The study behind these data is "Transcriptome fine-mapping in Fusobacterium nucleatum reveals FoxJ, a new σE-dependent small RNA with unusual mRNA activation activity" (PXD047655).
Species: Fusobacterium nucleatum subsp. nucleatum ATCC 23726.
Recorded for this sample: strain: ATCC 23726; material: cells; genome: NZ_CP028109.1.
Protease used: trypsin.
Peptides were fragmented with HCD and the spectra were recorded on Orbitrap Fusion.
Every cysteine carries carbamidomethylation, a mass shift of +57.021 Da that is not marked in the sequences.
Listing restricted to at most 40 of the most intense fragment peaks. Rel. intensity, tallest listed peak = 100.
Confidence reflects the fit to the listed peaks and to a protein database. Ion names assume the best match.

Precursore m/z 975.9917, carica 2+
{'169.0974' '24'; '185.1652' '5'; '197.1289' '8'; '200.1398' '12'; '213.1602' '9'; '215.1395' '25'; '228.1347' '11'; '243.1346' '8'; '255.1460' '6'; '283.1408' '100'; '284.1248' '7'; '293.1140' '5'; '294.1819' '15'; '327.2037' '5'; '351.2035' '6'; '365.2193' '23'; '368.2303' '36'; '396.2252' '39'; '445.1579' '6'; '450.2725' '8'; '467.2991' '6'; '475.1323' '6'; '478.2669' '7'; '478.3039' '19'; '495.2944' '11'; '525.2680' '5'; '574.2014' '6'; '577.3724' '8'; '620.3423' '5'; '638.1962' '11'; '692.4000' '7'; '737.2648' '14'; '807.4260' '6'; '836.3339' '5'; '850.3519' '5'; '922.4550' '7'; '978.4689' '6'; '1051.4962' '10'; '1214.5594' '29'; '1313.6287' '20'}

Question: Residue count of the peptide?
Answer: Length: 17 residues.

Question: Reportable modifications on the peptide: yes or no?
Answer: No, none to report.

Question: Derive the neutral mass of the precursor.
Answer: The value is 1949.969 Da, the product of (m/z − 1.00728) and 2.

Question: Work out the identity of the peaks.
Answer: y2 +FK 294.1819 | y3 +A 365.2193 | y4 +I 478.3039 | y5 +V 577.3724 | y6 +D 692.4000 | y7 +D 807.4260 | y8 +D 922.4550 | y9 +E 1051.4962 | y10 +Y 1214.5594 | y11 +V 1313.6287 | b2 +EI 243.1346 | b5 +PAN 525.2680 | b6-H2O 620.3423 | a2 215.1395 | int PAN 283.1408 | int NIV 327.2037 | int IPAN 396.2252 | int DDDV 445.1579 | int EDDD 475.1323 | int PANIV 495.2944

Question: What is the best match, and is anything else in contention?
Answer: EIPANIVYEDDDVIAFK
Confidence in the match: very strong, 99%
Also possible: -

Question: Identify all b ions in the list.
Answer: b2 and b5.

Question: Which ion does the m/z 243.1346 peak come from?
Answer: That's b2 at m/z 243.1346, in other words the first 2 residues (EI), charge 1+.